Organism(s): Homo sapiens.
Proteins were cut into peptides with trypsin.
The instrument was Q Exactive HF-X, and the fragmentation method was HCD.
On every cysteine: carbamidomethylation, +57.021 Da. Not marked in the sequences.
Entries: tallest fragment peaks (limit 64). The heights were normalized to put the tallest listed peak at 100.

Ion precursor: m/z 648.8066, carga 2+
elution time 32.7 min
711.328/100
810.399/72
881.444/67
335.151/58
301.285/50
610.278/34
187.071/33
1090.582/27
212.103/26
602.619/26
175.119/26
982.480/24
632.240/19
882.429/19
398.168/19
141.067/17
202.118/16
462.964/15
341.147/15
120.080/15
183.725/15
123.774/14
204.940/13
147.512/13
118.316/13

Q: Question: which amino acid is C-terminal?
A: R = arginine.

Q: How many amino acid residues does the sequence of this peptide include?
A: Peptide length = 12 residues.

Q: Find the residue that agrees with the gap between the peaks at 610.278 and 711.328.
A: Subtraction gives 101.050, which matches the residue mass of threonine (T) (101.048).

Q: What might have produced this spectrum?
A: ADAGTAVTFQCR
Confidence: 99%

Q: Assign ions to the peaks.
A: 120.08 -> immonium F, 175.12 -> y1, 187.07 -> b2, 335.15 -> y2, 398.17 -> b5-H2O, 610.28 -> y4, 711.33 -> y5, 810.40 -> y6, 881.44 -> y7, 982.48 -> y8

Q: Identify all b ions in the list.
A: b2.

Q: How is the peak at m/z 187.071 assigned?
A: m/z 187.071 represents b2, namely the first 2 residues (AD), charge 1+.

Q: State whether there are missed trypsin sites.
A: No missed sites.

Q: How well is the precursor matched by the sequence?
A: Theory gives m/z 648.8037; the error is then +4.5 ppm.